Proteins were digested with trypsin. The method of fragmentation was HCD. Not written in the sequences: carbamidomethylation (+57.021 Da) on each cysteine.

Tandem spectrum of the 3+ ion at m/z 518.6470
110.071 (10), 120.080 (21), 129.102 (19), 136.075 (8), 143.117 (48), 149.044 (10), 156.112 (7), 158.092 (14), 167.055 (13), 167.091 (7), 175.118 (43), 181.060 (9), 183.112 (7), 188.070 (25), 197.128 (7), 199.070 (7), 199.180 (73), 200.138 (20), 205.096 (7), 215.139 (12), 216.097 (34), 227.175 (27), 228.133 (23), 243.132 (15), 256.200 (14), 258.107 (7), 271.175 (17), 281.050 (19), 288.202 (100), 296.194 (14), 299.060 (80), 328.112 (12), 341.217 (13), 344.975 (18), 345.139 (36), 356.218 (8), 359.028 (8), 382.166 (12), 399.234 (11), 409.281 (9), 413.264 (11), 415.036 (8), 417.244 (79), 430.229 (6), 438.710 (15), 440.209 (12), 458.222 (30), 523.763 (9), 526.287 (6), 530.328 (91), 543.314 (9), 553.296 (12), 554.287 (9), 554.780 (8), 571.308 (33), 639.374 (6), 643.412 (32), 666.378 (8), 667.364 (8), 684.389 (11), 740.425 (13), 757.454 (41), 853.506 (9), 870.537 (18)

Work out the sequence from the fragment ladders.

The precursor has m/z 518.6470 and charge 3+, which gives a neutral mass of 1552.919 Da.

In the y series, reading runs from the C-terminus and begins at water plus a proton (19.018):
y1 175.118: +156.100 = R
y2 288.202: +113.084 = L/I
y3 417.244: +129.042 = E
y4 530.328: +113.084 = L/I
y5 643.412: +113.084 = L/I
y6 757.454: +114.042 = N
y7 870.537: +113.083 = L/I
Between the last y ion and the whole peptide (MH+): 683.39 = residues not identified by this step

b fragments, read from the N-terminus, starting with one proton (1.007):
b2 227.175: +226.168 = a gap consistent with L/I + L/I
b ion 571.308: +344.133 = residues not identified by this step
b ion 684.389: +113.081 = L/I

That gives [gap 226.168][gap 344.133]LLNLLELR; these steps do not settle the rest. L is written for L/I.

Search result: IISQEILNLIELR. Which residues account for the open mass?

II accounts for the 226.168 gap (calc. 226.168).
SQE accounts for the 344.133 gap (calc. 344.133).
Whole peptide: calculated 1552.919 Da, measured 1552.919.

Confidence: 99%
Peaks accounted for: 288.20 y(2); 530.33 y(4); 417.24 y(3); 199.18 a(2); 175.12 y(1); 757.45 y(6); 345.14 int SQE; 216.10 int SQ; 571.31 b(5); 643.41 y(5); 458.22 int ISQE; 227.18 b(2); 228.13 int LN; 200.14 int LN-CO; 870.54 y(7); 271.18 y(2)-NH3; 243.13 int EI; 296.19 b(3)-H2O; 158.09 y(1)-NH3; 740.43 y(6)-NH3; 341.22 int ILN; 215.14 int EI-CO; 553.30 b(5)-H2O; 399.23 y(3)-H2O; 684.39 b(6); 543.31 a(5); 853.51 y(7)-NH3; 667.36 b(6)-NH3; 356.22 int EIL; 666.38 b(6)-H2O; 258.11 int QE